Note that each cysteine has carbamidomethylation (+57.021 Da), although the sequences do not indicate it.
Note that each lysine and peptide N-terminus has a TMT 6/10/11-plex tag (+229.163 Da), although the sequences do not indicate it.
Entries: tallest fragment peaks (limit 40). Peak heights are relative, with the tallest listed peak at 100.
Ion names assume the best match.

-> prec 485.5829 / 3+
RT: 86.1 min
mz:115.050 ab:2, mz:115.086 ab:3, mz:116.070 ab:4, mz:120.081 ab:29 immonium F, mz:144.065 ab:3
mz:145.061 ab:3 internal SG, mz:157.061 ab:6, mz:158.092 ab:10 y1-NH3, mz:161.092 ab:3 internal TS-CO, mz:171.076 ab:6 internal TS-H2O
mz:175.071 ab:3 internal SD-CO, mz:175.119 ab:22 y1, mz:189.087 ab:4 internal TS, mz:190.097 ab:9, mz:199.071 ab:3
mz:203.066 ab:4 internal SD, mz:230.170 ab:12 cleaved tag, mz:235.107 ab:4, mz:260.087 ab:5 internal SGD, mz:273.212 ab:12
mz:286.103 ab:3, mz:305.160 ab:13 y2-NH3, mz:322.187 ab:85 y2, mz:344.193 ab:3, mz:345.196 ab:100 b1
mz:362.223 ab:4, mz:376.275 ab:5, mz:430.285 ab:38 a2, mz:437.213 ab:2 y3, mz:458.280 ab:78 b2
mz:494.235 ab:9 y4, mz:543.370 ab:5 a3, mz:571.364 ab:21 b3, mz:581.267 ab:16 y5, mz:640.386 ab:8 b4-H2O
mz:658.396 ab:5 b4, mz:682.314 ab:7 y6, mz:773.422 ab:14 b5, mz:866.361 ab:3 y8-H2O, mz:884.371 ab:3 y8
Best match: DIISDTSGDFR
Reliability: firm
Other possibilities: none
Mods: only the fixed ones; Chemical formula: C59[13C]4H100N15[15N]O23; Monoisotopic mass: 1453.7252 Da; Precursor error: +1.2 ppm; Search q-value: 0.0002

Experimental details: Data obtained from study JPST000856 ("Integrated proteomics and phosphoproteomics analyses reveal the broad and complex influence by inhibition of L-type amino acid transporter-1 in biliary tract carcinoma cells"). Species: Homo sapiens. Experimental condition: strain: KKU-213; material: biliary tract cancer cells; extract: whole proteome. The enzyme used for digestion was trypsin. The instrument in this experiment was Q Exactive.